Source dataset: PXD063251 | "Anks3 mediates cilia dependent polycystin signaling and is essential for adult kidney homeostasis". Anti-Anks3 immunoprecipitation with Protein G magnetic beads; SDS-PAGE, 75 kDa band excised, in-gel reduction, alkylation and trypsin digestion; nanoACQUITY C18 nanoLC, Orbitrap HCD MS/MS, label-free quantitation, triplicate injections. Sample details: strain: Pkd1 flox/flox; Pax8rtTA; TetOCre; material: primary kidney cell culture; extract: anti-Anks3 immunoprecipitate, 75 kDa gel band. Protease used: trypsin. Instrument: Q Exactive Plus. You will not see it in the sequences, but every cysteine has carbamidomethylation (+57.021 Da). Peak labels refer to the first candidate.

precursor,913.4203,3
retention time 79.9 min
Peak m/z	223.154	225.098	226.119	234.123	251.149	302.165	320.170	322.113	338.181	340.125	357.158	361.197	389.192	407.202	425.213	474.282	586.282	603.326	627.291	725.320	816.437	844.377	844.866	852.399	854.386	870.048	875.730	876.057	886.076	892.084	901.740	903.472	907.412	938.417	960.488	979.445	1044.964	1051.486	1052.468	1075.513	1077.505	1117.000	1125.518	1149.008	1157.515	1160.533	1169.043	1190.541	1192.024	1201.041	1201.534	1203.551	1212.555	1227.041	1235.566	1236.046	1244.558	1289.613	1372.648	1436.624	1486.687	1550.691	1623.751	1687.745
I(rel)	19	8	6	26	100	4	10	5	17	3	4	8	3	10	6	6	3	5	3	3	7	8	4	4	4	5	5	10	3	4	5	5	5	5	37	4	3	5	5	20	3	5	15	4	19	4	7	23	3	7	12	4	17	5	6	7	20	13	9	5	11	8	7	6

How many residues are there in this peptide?
The peptide has 25 residues.

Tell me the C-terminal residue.
That is arginine (R).

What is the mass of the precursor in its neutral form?
Mass (neutral) 2737.239 Da, computed as (m/z − 1.00728) × 3.

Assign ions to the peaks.
y2+ (361.197), y3+ (474.282), y4+ (603.326), y4++ (302.165), y7+ (816.437), y8+ (903.472), y9+ (960.488), y10+ (1075.513), y11+ (1190.541), y12+ (1289.613), y13+ (1436.624), y14+ (1550.691), y15+ (1687.745), y15++ (844.377), y18++ (979.445), y19++ (1044.964), y21++ (1157.515), y22++ (1201.041), y23++ (1244.558), b2+ (251.149), b3+ (338.181), b4+ (425.213), b8+ (852.399), b10+ (1051.486), b13++ (725.320), y13-CH4SO+ (1372.648), y14-CH4SO+ (1486.687), y15-CH4SO+ (1623.751), y21-CH4SO++ (1125.518), y21-NH3++ (1149.008), y22-CH4SO++ (1169.043), y22-H2O++ (1192.024), y23-CH4SO++ (1212.555), y23-NH3++ (1236.046), b3-H2O+ (320.170), b4-H2O+ (407.202), a2+ (223.154), precursor-CH4SO+++ (892.084), precursor-H2O+++ (907.412), int HS (225.098), int PQ (226.119), int PQM (357.158), int PQMAAQ (627.291), y22++ isotope (1201.534)

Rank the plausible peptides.
LHSSPQMAAQHNM[Oxidation]VDDGSGGVEIWR [secure, 99%]

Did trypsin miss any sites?
None were missed.